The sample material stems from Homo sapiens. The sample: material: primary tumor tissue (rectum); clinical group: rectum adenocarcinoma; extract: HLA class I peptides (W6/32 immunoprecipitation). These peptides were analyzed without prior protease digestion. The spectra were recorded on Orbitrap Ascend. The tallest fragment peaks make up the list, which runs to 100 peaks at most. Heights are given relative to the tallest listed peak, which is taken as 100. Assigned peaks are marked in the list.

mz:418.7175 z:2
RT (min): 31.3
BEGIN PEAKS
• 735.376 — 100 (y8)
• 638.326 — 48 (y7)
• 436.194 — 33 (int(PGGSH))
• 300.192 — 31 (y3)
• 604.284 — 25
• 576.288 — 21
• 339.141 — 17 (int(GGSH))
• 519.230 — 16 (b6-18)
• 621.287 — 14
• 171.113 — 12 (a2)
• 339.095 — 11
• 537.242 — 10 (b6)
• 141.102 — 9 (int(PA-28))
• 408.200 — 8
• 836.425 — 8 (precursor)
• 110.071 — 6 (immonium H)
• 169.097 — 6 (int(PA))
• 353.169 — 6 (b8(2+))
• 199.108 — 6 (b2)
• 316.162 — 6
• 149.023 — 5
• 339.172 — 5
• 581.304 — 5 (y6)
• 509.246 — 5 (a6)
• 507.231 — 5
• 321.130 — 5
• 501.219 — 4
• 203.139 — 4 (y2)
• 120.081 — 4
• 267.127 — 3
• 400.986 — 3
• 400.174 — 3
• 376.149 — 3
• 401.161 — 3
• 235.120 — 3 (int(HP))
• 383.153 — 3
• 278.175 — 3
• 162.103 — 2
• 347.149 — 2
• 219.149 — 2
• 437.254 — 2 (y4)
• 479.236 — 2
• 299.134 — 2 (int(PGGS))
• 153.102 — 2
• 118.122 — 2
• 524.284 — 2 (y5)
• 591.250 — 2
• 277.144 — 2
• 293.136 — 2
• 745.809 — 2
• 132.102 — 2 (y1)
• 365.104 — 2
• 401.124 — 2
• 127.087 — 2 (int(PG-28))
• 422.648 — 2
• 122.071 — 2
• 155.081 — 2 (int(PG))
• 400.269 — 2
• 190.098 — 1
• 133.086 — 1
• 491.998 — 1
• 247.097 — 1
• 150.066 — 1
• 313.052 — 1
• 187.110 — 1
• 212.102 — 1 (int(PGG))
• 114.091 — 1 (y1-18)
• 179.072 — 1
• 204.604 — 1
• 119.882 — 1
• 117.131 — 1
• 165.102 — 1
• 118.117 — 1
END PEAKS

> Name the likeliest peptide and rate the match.
TPGGSHPAL (confidence 99%)

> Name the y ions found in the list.
y1, y2, y3, y4, y5, y6, y7 and y8.